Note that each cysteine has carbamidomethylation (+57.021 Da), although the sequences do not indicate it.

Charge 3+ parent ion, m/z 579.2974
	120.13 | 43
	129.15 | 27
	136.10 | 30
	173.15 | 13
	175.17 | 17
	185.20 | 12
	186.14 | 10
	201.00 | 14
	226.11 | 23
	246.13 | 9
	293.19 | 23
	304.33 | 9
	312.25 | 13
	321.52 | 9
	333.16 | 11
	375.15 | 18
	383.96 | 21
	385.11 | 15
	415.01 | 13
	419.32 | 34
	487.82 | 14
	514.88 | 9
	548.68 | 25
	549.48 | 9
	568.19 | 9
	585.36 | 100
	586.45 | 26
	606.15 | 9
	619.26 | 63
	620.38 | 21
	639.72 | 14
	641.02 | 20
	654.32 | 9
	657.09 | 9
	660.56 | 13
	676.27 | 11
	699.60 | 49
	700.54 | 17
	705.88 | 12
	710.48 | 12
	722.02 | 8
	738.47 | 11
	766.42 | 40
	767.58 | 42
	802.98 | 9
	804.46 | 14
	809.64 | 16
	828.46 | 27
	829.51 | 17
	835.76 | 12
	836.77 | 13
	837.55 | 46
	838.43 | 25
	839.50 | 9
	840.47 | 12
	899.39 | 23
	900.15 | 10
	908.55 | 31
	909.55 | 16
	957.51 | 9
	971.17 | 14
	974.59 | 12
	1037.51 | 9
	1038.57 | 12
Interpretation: RIDYAFAAENPLAER (prob. 99%)
Explained intensity: 58% | Bond coverage: 10 of 14 | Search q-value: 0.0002 | From protein: ATP phosphoribosyltransferase (hisG, A0A1P8QWN9) | Residues: 306-320 | Organism: Methylorubrum extorquens | Order not shown by the fragments: R1-D3, Y4-A5, P11-L12
Peak assignments: immonium F (120.13), a1 (129.15), immonium Y (136.10), y1 (175.17), y2 (304.33), y3 (375.15), b6++ (383.96), y7++ (415.01), b7++ (419.32), y5 (585.36), y5 isotope (586.45), b5 (619.26), b5 isotope (620.38), y12++ (676.27), y6 (699.60), y6 isotope (700.54), b6 (766.42), y7 (828.46), y7 isotope (829.51), b7 (837.55), b7 isotope (838.43), y8 (899.39), b8 (908.55), b8 isotope (909.55), b9 (1037.51)

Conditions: Sample organism: Methylorubrum extorquens PA1. Sample conditions: strain: PA1; material: bacterial cells. The digesting enzyme was trypsin. Recorded with HCD fragmentation (instrument: Orbitrap Fusion). Low-resolution MS/MS; allow 0.5 m/z on fragment masses.